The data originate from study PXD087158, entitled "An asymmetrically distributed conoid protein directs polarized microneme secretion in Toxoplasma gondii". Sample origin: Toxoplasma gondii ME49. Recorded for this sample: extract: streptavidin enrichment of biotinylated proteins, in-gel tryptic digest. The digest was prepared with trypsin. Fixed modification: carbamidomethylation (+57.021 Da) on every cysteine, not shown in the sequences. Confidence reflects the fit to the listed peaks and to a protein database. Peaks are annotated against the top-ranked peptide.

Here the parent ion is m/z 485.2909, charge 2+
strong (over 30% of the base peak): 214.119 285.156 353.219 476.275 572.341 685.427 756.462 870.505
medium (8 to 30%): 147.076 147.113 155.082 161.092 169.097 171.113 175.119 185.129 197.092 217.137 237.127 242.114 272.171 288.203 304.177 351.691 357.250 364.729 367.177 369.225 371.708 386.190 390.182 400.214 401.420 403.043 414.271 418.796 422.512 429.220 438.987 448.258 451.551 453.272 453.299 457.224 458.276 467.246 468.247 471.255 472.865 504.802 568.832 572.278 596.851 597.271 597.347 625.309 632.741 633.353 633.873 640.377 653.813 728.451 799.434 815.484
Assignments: y1 = 147.113 | y3 = 357.250 | y4 = 414.271 | y6 = 572.341 | y7 = 685.427 | y8 = 756.462 | y9 = 870.505 | b2 = 214.119 | b3 = 285.156 | b2-NH3 = 197.092 | b5-NH3 = 468.247 | internal GP = 155.082 | internal AI = 185.129
Likeliest peptide: VNAISAGPLK
Certainty: 0.99
Alternatives: none
Mods: none
Molecular formula: C43H76N12O13
Error: +1.8 ppm
Share of listed intensity explained: 44%
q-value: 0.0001
Source protein: Enoyl-acyl carrier reductase ENR (ENR, A0A125YZR0)
Protein's organism: Toxoplasma gondii
Stretches of unproven order: S5-A6, P8-L9